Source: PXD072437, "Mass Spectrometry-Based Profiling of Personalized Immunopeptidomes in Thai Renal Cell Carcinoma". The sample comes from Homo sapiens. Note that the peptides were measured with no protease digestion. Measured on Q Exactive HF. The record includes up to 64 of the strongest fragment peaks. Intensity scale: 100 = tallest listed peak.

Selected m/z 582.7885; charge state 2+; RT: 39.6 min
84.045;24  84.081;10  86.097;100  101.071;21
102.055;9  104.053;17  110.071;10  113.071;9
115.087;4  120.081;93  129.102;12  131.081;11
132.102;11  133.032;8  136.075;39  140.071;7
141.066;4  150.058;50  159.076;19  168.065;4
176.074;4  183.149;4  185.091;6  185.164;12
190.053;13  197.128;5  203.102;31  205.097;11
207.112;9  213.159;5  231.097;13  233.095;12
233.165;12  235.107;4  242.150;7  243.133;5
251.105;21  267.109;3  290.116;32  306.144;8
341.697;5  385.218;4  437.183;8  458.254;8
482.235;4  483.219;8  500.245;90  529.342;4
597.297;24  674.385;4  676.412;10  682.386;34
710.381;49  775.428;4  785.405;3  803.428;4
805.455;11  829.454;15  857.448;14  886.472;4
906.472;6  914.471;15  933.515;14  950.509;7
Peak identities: 150.058 -> y1 +M | 251.105 -> y2 +T | 385.218 -> b3 +REV | 500.245 -> b4 +D | 597.297 -> b5 +P | 710.381 -> b6 +I | 857.448 -> b7 +F | 914.471 -> b8 +G | 233.095 -> y2-H2O | 290.116 -> y3-H2O | 437.183 -> y4-H2O | 482.235 -> b4-H2O | 483.219 -> b4-NH3 | 682.386 -> a6 | 829.454 -> a7 | 886.472 -> a8 | 131.081 -> GT-CO internal | 141.066 -> GT-H2O internal | 159.076 -> GT internal | 205.097 -> FG internal | 306.144 -> FGT internal | 84.045 -> imm(E-H2O) | 86.097 -> imm(L/I) | 102.055 -> imm(E) | 104.053 -> imm(M) | 120.081 -> imm(F)
Suggested sequence: REVDPIFGTM
Confidence: 99%
Elemental formula: C51H81N13O16S; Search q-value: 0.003; Neutral mass: 1163.562 Da; Stretches of unproven order: R1-V3